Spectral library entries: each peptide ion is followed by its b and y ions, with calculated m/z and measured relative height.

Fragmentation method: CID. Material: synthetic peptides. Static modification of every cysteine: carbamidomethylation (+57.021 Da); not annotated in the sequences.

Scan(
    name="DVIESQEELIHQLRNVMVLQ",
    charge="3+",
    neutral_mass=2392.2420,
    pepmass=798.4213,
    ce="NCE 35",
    mz=np.array([215.10, 260.16, 328.19, 359.23, 430.24, 457.23, 486.79, 490.27, 544.26, 589.34, 619.35, 647.32, 672.32, 675.89, 703.38, 711.35, 732.43, 767.89, 801.36, 845.94, 859.48, 861.47, 902.96, 925.50, 930.41, 952.50, 969.02, 972.57, 1018.02, 1033.54, 1043.49, 1067.55, 1090.08, 1100.62, 1124.09, 1139.61, 1156.57, 1237.68, 1293.63, 1421.69, 1534.77]),
    h=np.array([1, 5, 1, 1, 1, 1, 1, 1, 1, 1, 1, 1, 1, 1, 1, 1, 1, 1, 1, 1, 1, 1, 1, 1, 1, 9, 8, 1, 22, 13, 1, 94, 12, 1, 100, 1, 1, 1, 1, 1, 1]),
    assignment=["b(2)", "y(2)", "b(3)", "y(3)", "y(7)++", "b(4)", "y(8)++", "y(4)", "b(5)", "y(5)", "y(10)++", "b(11)++", "b(6)", "y(11)++", "y(6)", "b(12)++", "y(12)++", "b(13)++", "b(7)", "b(14)++", "y(7)", "y(14)++", "b(15)++", "y(15)++", "b(8)", "b(16)++", "y(16)++", "y(8)", "b(17)++", "y(17)++", "b(9)", "b(18)++", "y(18)++", "y(9)", "b(19)++", "y(19)++", "b(10)", "y(10)", "b(11)", "b(12)", "b(13)"]
)

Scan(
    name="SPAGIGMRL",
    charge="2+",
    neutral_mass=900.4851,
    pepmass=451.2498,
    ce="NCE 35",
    mz=np.array([132.10, 185.09, 256.13, 288.20, 295.18, 313.15, 323.69, 359.21, 385.70, 407.73, 419.24, 426.23, 476.26, 483.26, 589.35, 614.30, 646.37, 717.41, 770.40, 814.46]),
    h=np.array([1, 16, 18, 5, 7, 15, 1, 7, 35, 56, 12, 36, 100, 3, 22, 1, 49, 33, 4, 1]),
    assignment=["y(1)", "b(2)", "b(3)", "y(2)", "y(5)++", "b(4)", "y(6)++", "y(7)++", "b(8)++", "y(8)++", "y(3)", "b(5)", "y(4)", "b(6)", "y(5)", "b(7)", "y(6)", "y(7)", "b(8)", "y(8)"]
)

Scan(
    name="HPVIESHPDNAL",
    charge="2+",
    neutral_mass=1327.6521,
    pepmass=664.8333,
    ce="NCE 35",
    mz=np.array([203.14, 235.12, 317.18, 332.18, 334.19, 432.21, 447.27, 529.26, 563.77, 576.31, 596.30, 599.29, 753.35, 800.40, 882.40, 995.48, 1012.48, 1094.55, 1191.60]),
    h=np.array([1, 33, 2, 22, 4, 1, 5, 80, 49, 19, 93, 100, 28, 54, 6, 19, 7, 56, 36]),
    assignment=["y(2)", "b(2)", "y(3)", "b(6)++", "b(3)", "y(4)", "b(4)", "y(5)", "b(10)++", "b(5)", "y(11)++", "b(11)++", "y(7)", "b(7)", "y(8)", "y(9)", "b(9)", "y(10)", "y(11)"]
)

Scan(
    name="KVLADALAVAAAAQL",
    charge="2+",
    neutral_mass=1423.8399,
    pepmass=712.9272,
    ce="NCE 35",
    mz=np.array([228.17, 260.16, 331.20, 341.25, 356.22, 402.23, 412.29, 441.28, 473.27, 476.79, 512.31, 527.32, 544.31, 547.83, 583.35, 598.36, 643.38, 647.38, 782.48, 827.50, 881.55, 898.54, 952.58, 1013.56, 1023.62, 1084.60, 1094.66, 1165.69, 1197.68, 1293.75, 1296.75]),
    h=np.array([1, 10, 7, 4, 3, 7, 3, 4, 10, 4, 21, 11, 51, 43, 31, 11, 18, 51, 25, 4, 100, 3, 26, 1, 25, 3, 26, 39, 5, 1, 1]),
    assignment=["b(2)", "y(2)", "y(3)", "b(3)", "b(7)++", "y(4)", "b(4)", "b(9)++", "y(5)", "b(10)++", "b(11)++", "b(5)", "y(6)", "b(12)++", "b(13)++", "b(6)", "y(7)", "b(14)++", "b(8)", "y(9)", "b(9)", "y(10)", "b(10)", "y(11)", "b(11)", "y(12)", "b(12)", "b(13)", "y(13)", "b(14)", "y(14)"]
)

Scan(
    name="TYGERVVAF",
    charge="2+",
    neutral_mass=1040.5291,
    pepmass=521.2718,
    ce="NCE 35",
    mz=np.array([166.09, 237.12, 265.12, 296.18, 304.15, 322.14, 336.19, 353.68, 389.22, 403.21, 435.26, 438.73, 451.18, 470.75, 591.36, 607.28, 706.35, 720.40, 777.43, 805.42, 876.46, 940.49]),
    h=np.array([24, 91, 25, 1, 1, 1, 4, 1, 10, 5, 2, 30, 3, 4, 5, 4, 12, 4, 100, 82, 49, 1]),
    assignment=["y(1)", "y(2)", "b(2)", "y(5)++", "b(5)++", "b(3)", "y(3)", "b(6)++", "y(7)++", "b(7)++", "y(4)", "b(8)++", "b(4)", "y(8)++", "y(5)", "b(5)", "b(6)", "y(6)", "y(7)", "b(7)", "b(8)", "y(8)"]
)

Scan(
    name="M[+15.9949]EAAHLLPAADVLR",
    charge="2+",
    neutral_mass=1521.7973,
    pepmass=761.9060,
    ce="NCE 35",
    mz=np.array([277.09, 288.20, 348.12, 371.22, 387.27, 419.16, 440.22, 484.30, 502.30, 511.26, 552.83, 556.22, 568.77, 573.34, 588.35, 618.31, 623.87, 644.37, 669.30, 674.85, 688.39, 741.43, 782.39, 854.51, 879.44, 950.48, 967.59, 1021.51, 1104.65, 1136.54, 1175.69, 1235.61, 1246.73, 1348.69, 1375.77]),
    h=np.array([3, 1, 6, 1, 11, 4, 1, 1, 3, 1, 13, 12, 3, 2, 4, 1, 11, 3, 27, 1, 1, 100, 34, 66, 1, 1, 43, 2, 25, 9, 8, 1, 2, 2, 1]),
    assignment=["b(2)", "y(2)", "b(3)", "y(7)++", "y(3)", "b(4)", "b(8)++", "y(9)++", "y(4)", "b(10)++", "y(10)++", "b(5)", "b(11)++", "y(5)", "y(11)++", "b(12)++", "y(12)++", "y(6)", "b(6)", "b(13)++", "y(13)++", "y(7)", "b(7)", "y(8)", "b(8)", "b(9)", "y(9)", "b(10)", "y(10)", "b(11)", "y(11)", "b(12)", "y(12)", "b(13)", "y(13)"]
)

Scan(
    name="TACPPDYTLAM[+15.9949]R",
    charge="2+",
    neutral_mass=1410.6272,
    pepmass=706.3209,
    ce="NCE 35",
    mz=np.array([322.15, 333.12, 393.19, 430.18, 443.21, 491.74, 506.28, 527.23, 540.26, 607.32, 620.28, 642.26, 655.80, 770.39, 805.32, 885.41, 906.37, 982.47, 1019.45, 1079.52, 1090.49, 1237.52, 1239.55]),
    h=np.array([1, 7, 2, 1, 1, 4, 2, 1, 99, 4, 100, 5, 1, 4, 2, 1, 2, 6, 1, 72, 1, 1, 1]),
    assignment=["y(2)", "b(3)", "y(3)", "b(4)", "y(7)++", "y(8)++", "y(4)", "b(5)", "y(9)++", "y(5)", "y(10)++", "b(6)", "y(11)++", "y(6)", "b(7)", "y(7)", "b(8)", "y(8)", "b(9)", "y(9)", "b(10)", "b(11)", "y(10)"]
)

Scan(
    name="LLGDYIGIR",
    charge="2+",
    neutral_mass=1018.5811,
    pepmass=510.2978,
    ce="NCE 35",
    mz=np.array([175.12, 227.18, 284.20, 288.20, 311.19, 345.22, 368.70, 397.21, 399.22, 453.76, 458.31, 562.29, 621.37, 675.37, 732.39, 736.40, 793.42, 845.48, 906.50]),
    h=np.array([2, 18, 2, 1, 1, 13, 1, 2, 6, 5, 11, 5, 10, 6, 1, 5, 100, 2, 6]),
    assignment=["y(1)", "b(2)", "b(3)", "y(2)", "y(5)++", "y(3)", "y(6)++", "y(7)++", "b(4)", "y(8)++", "y(4)", "b(5)", "y(5)", "b(6)", "b(7)", "y(6)", "y(7)", "b(8)", "y(8)"]
)

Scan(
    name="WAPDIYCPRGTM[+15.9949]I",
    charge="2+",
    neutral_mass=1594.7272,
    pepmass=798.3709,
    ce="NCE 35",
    mz=np.array([258.12, 279.14, 355.18, 380.18, 437.21, 470.20, 507.23, 580.27, 583.29, 593.31, 621.29, 659.31, 669.81, 690.36, 705.33, 732.82, 746.35, 850.39, 906.38, 1003.43, 1013.45, 1126.54, 1159.54, 1216.56, 1241.57, 1317.60, 1338.62, 1409.66]),
    h=np.array([1, 1, 1, 1, 1, 1, 1, 1, 3, 1, 2, 2, 100, 9, 4, 5, 5, 8, 3, 1, 13, 3, 1, 1, 1, 1, 5, 1]),
    assignment=["b(2)", "y(2)", "b(3)", "y(3)", "y(4)", "b(4)", "y(8)++", "b(9)++", "b(5)", "y(5)", "y(10)++", "b(11)++", "y(11)++", "y(6)", "y(12)++", "b(12)++", "b(6)", "y(7)", "b(7)", "b(8)", "y(8)", "y(9)", "b(9)", "b(10)", "y(10)", "b(11)", "y(11)", "y(12)"]
)

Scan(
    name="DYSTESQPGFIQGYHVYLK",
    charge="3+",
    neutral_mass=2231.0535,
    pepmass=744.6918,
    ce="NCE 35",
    mz=np.array([212.13, 260.20, 279.10, 330.20, 366.13, 423.26, 440.24, 467.18, 504.27, 522.33, 560.81, 596.22, 634.35, 659.39, 683.25, 711.38, 775.41, 811.31, 818.93, 822.45, 879.47, 883.45, 905.41, 908.36, 933.97, 965.38, 977.49, 986.94, 1007.53, 1043.48, 1059.02, 1112.45, 1225.54, 1324.70, 1421.76]),
    h=np.array([1, 1, 12, 1, 8, 1, 1, 1, 1, 2, 4, 12, 2, 3, 6, 38, 13, 6, 54, 1, 2, 32, 2, 1, 43, 1, 100, 1, 1, 1, 1, 1, 1, 1, 1]),
    assignment=["y(3)++", "y(2)", "b(2)", "y(5)++", "b(3)", "y(3)", "y(7)++", "b(4)", "y(8)++", "y(4)", "y(9)++", "b(5)", "y(10)++", "y(5)", "b(6)", "y(12)++", "y(13)++", "b(7)", "y(14)++", "y(6)", "y(7)", "y(15)++", "b(16)++", "b(8)", "y(16)++", "b(9)", "y(17)++", "b(17)++", "y(8)", "b(18)++", "y(18)++", "b(10)", "b(11)", "y(11)", "y(12)"]
)

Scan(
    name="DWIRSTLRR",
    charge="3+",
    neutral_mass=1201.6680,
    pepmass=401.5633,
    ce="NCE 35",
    mz=np.array([166.11, 175.12, 222.66, 273.18, 286.15, 302.11, 316.70, 329.67, 331.22, 380.19, 415.20, 436.73, 444.30, 451.29, 514.79, 544.33, 545.35, 571.30, 632.38, 658.33, 759.38, 872.46]),
    h=np.array([1, 100, 7, 5, 9, 31, 22, 5, 10, 36, 6, 3, 10, 70, 72, 6, 4, 5, 13, 2, 2, 3]),
    assignment=["y(2)++", "y(1)", "y(3)++", "y(4)++", "b(4)++", "b(2)", "y(5)++", "b(5)++", "y(2)", "b(6)++", "b(3)", "b(7)++", "y(3)", "y(7)++", "b(8)++", "y(8)++", "y(4)", "b(4)", "y(5)", "b(5)", "b(6)", "b(7)"]
)

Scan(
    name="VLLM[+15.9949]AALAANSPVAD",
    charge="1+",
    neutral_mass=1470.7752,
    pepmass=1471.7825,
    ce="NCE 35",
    mz=np.array([473.28, 488.24, 544.32, 602.28, 615.35, 673.32, 728.44, 744.35, 799.47, 857.44, 870.51, 928.47, 984.55, 999.51, 1071.59, 1146.55, 1168.64, 1259.63, 1267.71, 1338.74]),
    h=np.array([1, 1, 1, 1, 3, 1, 11, 9, 29, 4, 39, 2, 16, 1, 100, 2, 2, 4, 16, 33]),
    assignment=["b(4)", "y(5)", "b(5)", "y(6)", "b(6)", "y(7)", "b(7)", "y(8)", "b(8)", "y(9)", "b(9)", "y(10)", "b(10)", "y(11)", "b(11)", "y(12)", "b(12)", "y(13)", "b(13)", "b(14)"]
)

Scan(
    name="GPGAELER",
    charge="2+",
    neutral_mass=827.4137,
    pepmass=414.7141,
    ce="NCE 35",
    mz=np.array([155.08, 175.12, 212.10, 273.65, 283.14, 304.16, 309.17, 337.68, 386.20, 417.25, 525.27, 546.29, 617.33, 654.31, 674.35, 771.40]),
    h=np.array([19, 19, 14, 1, 45, 19, 6, 5, 49, 1, 6, 97, 21, 7, 100, 1]),
    assignment=["b(2)", "y(1)", "b(3)", "y(4)++", "b(4)", "y(2)", "y(5)++", "y(6)++", "y(7)++", "y(3)", "b(6)", "y(4)", "y(5)", "b(7)", "y(6)", "y(7)"]
)